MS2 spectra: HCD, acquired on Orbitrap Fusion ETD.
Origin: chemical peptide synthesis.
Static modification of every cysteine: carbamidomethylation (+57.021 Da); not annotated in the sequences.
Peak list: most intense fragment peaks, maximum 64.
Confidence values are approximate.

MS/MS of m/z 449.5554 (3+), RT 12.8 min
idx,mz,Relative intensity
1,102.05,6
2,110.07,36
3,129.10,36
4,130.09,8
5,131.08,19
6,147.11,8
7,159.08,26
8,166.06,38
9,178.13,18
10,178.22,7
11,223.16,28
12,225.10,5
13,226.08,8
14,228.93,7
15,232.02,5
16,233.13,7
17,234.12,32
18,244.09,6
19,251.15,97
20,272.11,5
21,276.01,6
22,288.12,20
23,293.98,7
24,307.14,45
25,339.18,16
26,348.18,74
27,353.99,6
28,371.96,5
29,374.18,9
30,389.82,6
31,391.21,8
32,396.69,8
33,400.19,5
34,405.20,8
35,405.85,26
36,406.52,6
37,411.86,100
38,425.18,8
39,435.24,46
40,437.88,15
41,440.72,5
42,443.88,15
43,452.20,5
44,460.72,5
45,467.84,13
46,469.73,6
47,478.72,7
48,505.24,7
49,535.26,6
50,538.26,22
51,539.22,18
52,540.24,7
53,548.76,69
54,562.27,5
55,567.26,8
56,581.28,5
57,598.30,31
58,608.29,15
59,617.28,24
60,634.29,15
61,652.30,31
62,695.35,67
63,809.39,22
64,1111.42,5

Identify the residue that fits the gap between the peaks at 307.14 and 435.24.
The gap comes to 128.10. The residue that fits is lysine (K), residue mass 128.09.

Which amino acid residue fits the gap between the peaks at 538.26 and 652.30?
The gap comes to 114.04. The residue that fits is asparagine (N), residue mass 114.04.

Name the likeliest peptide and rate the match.
LHSAENPYKCK, firm

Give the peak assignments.
m/z 147.11: y1
m/z 307.14: y2
m/z 435.24: y3
m/z 598.30: y4
m/z 695.35: y5
m/z 348.18: y5²⁺
m/z 809.39: y6
m/z 405.20: y6²⁺
m/z 469.73: y7²⁺
m/z 505.24: y8²⁺
m/z 548.76: y9²⁺
m/z 617.28: y10²⁺
m/z 411.86: y10³⁺
m/z 251.15: b2
m/z 538.26: b5
m/z 652.30: b6
m/z 129.10: y1-H2O
m/z 130.09: y1-NH3
m/z 396.69: y6-NH3²⁺
m/z 460.72: y7-H2O²⁺
m/z 608.29: y10-H2O²⁺
m/z 391.21: b4-H2O
m/z 634.29: b6-H2O
m/z 223.16: a2
m/z 443.88: prec-NH3³⁺
m/z 131.08: int SA-CO
m/z 159.08: int SA
m/z 225.10: int HS
m/z 226.08: int EN-H2O
m/z 244.09: int EN
m/z 288.12: int SAE
m/z 425.18: int HSAE
m/z 102.05: immonium E
m/z 110.07: immonium H